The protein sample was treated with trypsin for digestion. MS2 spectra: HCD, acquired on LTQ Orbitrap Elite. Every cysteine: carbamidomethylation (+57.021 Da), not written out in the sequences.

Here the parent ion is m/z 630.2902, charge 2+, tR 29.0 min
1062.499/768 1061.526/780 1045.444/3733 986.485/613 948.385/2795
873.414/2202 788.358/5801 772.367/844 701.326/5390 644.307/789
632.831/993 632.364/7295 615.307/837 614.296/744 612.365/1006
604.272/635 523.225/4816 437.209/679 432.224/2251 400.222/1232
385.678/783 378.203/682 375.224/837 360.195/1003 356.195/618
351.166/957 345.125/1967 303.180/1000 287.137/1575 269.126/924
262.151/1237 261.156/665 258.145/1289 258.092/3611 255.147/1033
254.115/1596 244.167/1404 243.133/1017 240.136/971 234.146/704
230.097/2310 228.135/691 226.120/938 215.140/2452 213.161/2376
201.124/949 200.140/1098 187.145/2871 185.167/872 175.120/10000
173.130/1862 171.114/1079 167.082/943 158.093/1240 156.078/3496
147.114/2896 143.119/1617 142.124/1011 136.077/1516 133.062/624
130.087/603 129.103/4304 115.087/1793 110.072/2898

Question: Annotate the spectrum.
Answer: 175.120: y1+ +R | 303.180: y3+ +GA | 432.224: y4+ +E | 604.272: y6+ +GD | 701.326: y7+ +P | 351.166: y7++ | 788.358: y8+ +S | 948.385: y9+ +C | 1045.444: y10+ +P | 523.225: y10++ | 215.140: b2+ +LT | 158.093: y1-NH3+ | 385.678: y8-H2O++ | 187.145: a2+ | 345.125: int. PCS

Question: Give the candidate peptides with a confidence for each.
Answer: LTPCSPGDEGAR 0.99

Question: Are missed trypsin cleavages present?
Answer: There are none.

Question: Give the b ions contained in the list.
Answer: b2.

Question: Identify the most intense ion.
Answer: mz=175.120; ion=y1+; description=the last residue (R), charge 1+

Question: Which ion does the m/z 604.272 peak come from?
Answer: m/z 604.272 is y6+: the last 6 residues (GDEGAR), charge 1+.